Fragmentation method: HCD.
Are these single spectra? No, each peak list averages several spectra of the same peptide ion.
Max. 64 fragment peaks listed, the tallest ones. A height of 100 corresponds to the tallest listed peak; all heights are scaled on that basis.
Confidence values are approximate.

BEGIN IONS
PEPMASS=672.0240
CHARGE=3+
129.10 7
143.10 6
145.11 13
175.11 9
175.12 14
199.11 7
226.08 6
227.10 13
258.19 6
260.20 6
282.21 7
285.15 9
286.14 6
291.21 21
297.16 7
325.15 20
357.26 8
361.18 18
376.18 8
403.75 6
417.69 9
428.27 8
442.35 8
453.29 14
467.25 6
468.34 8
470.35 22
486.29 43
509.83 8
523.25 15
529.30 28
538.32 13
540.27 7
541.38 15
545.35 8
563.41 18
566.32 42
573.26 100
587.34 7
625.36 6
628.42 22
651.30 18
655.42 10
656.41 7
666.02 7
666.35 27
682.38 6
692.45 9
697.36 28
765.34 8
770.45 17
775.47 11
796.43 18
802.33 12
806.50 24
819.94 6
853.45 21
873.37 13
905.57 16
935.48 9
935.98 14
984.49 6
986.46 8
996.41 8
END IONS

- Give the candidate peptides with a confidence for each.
  (+144.10)-AC(+57.02)FQNC(+57.02)ALVNEK(+144.10)K(+144.10) (secure, 99%)

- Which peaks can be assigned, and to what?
  whole tag = 145.11 | y2^2 = 282.21 | y1 = 291.21 | b2 = 376.18 | y4^2 = 403.75 | y5^2 = 453.29 | y6^2 = 509.83 | b3 = 523.25 | y7^2 = 545.35 | y2 = 563.41 | y8^2 = 625.36 | b4 = 651.30 | p-H2O^3 = 666.02 | p-NH3^3 = 666.35 | y9^2 = 682.38 | y3 = 692.45 | b5 = 765.34 | y4 = 806.50 | y11^2 = 819.94 | y5 = 905.57 | b7 = 996.41

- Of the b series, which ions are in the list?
  b2, b3, b4, b5 and b7.

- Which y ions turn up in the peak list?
  y1, y2, y3, y4, y5, y6, y7, y8, y9 and y11.